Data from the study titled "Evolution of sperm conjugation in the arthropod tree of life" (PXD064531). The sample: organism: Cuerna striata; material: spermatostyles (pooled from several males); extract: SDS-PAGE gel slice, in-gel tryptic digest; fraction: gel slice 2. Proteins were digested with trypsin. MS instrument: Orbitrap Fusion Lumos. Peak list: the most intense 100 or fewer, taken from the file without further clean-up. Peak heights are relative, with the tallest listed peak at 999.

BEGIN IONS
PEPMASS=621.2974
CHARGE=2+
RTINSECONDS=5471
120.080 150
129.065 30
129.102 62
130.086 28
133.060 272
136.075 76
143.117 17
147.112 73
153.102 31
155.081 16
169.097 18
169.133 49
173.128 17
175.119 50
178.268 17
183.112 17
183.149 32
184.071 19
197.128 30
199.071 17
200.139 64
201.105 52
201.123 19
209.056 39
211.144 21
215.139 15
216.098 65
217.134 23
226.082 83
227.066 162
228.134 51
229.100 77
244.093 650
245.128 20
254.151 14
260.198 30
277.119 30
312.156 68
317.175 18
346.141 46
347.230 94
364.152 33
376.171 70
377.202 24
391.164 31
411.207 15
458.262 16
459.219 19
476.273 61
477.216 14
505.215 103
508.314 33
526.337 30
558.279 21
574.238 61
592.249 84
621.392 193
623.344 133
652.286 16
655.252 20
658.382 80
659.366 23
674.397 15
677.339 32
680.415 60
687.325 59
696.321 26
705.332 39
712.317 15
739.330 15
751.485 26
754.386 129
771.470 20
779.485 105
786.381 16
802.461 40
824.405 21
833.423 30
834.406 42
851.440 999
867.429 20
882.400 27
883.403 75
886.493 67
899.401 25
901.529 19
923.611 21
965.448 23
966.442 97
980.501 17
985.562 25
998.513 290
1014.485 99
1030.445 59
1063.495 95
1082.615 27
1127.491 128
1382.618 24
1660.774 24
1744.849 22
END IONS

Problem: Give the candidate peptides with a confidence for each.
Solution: DQFPMFESLK - very high

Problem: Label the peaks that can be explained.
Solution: 120.08 imm(F) | 129.10 y1-H2O+ | 130.09 y1-NH3+ | 147.11 y1+ | 173.13 int SL-CO | 183.11 int SL-H2O | 201.11 int PM-CO | 201.12 int SL | 216.10 a2+ | 217.13 int FP-CO | 226.08 b2-H2O+ | 227.07 b2-NH3+ | 229.10 int PM | 244.09 b2+ | 245.13 int FP | 260.20 y2+ | 277.12 int FE | 346.14 int FES-H2O | 347.23 y3+ | 364.15 int FES | 376.17 int FPM | 391.16 b3+ | 458.26 y4-H2O+ | 476.27 y4+ | 505.22 int PMFE | 592.25 int PMFES | 623.34 y5+ | 705.33 int PMFESL | 754.39 y6+ | 833.42 y7-H2O+ | 834.41 y7-NH3+ | 851.44 y7+ | 980.50 y8-H2O+ | 998.51 y8+